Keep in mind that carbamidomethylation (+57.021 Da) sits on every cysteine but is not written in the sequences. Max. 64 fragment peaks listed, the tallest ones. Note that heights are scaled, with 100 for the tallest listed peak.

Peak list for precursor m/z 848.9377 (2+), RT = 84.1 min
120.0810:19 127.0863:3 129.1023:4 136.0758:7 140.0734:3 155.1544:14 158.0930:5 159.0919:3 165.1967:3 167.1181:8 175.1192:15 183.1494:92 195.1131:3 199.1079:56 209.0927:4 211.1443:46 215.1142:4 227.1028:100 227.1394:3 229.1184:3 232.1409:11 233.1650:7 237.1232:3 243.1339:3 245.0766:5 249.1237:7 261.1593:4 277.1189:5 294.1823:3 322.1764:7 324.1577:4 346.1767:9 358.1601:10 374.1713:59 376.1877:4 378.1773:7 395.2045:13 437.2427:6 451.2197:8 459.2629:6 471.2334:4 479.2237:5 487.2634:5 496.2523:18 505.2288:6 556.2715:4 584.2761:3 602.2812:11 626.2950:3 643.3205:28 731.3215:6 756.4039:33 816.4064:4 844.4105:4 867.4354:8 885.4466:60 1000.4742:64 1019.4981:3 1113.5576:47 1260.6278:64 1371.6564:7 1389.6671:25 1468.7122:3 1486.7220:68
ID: [+26.0157]-LAPEFLDELFTYGR (confidence 0.85)
Mods: an acetaldehyde adduct on the N-terminus; Theoretical neutral mass: 1695.8508 Da; Explained intensity: 90%; Backbone bonds with an ion: 12 of 13; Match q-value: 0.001; Protein: Urocanate hydratase (hutU, Q73JG9); Protein positions: 63-76; Taxon: Treponema denticola; Observed mass: 1695.861 Da; Order not fixed by the main ion series: L1-A2
Annotated peaks: [(227.1028, "internal PE"), (183.1494, "a2"), (1486.7220, "y12"), (1000.4742, "y8"), (1260.6278, "y10"), (885.4466, "y7"), (374.1713, "internal PEF"), (199.1079, "internal PE-CO"), (1113.5576, "y9"), (211.1443, "b2"), (756.4039, "y6"), (643.3205, "y5"), (1389.6671, "y11"), (120.0810, "immonium F"), (496.2523, "y4"), (175.1192, "y1"), (395.2045, "y3"), (232.1409, "y2"), (602.2812, "internal PEFLD"), (358.1601, "internal LDE"), (867.4354, "y7-H2O"), (233.1650, "internal FL-CO"), (1371.6564, "y11-H2O"), (249.1237, "internal FT"), (136.0758, "immonium Y"), (378.1773, "y3-NH3"), (505.2288, "internal EFLD"), (731.3215, "internal PEFLDE"), (437.2427, "b4"), (158.0930, "y1-NH3"), (245.0766, "internal DE"), (277.1189, "internal EF"), (479.2237, "y4-NH3"), (215.1142, "y2-NH3"), (261.1593, "internal FL"), (209.0927, "internal PE-H2O"), (376.1877, "internal FLD"), (626.2950, "y5-NH3"), (1468.7122, "y12-H2O"), (243.1339, "internal EL"), (229.1184, "internal LD")]

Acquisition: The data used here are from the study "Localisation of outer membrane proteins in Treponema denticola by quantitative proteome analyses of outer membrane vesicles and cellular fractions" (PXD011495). The specimen is from Treponema denticola ATCC 35405. The enzyme used for digestion was trypsin. Fragmentation: HCD; instrument: Q Exactive.